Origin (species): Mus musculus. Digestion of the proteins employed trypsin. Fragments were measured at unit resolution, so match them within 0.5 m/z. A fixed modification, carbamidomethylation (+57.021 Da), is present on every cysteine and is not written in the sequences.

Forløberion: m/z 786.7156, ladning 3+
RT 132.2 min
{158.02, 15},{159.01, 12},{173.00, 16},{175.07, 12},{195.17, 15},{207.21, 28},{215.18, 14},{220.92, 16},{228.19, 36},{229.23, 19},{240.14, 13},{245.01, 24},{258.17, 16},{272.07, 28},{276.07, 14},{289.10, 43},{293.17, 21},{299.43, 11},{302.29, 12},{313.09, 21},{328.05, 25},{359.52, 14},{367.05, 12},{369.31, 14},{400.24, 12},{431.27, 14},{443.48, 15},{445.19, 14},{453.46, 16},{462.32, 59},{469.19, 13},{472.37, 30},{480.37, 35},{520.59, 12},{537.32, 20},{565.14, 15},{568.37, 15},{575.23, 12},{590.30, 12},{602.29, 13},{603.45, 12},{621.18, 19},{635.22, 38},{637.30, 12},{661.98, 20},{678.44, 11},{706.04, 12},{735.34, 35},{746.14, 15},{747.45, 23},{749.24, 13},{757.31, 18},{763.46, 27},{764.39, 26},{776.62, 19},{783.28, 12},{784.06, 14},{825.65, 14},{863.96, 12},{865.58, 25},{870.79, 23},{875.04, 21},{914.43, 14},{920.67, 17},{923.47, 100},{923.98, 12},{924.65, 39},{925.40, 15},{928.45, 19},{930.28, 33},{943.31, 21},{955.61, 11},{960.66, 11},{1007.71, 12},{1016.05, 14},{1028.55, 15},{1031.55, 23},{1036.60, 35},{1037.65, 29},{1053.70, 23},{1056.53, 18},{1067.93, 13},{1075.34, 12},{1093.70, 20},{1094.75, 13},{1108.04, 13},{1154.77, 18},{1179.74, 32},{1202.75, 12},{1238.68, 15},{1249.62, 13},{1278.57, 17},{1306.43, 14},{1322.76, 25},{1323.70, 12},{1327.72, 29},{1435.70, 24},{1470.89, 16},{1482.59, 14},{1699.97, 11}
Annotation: 175.07: y(1) +R, 472.37: y(4) +LLA, 635.22: y(5) +Y, 763.46: y(6) +Q, 923.47: y(7) +C, 462.32: y(7)++, 1036.60: y(8) +I, 1093.70: y(9) +G, 1327.72: y(11) +FS, 783.28: b(6), 930.28: b(7) +F, 1031.55: b(8) +T, 661.98: b(11)++ +FSG, 1435.70: b(12) +I, 228.19: y(2)-H2O, 602.29: b(5)-H2O, 207.21: a(2), 1037.65: y(8) isotope, 1094.75: y(9) isotope
Best candidate: SFDNRYFTFSGICQYLLAR
Match probability: 99%
Precursor mass error: -0.6 ppm; Intensity explained: 30%; Bond coverage: 10 of 18; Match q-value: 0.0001; Taxon: Mus musculus; Observed mass: 2357.125 Da; Order not fixed by the main ion series: S1-Y6, F9-S10, L16-A18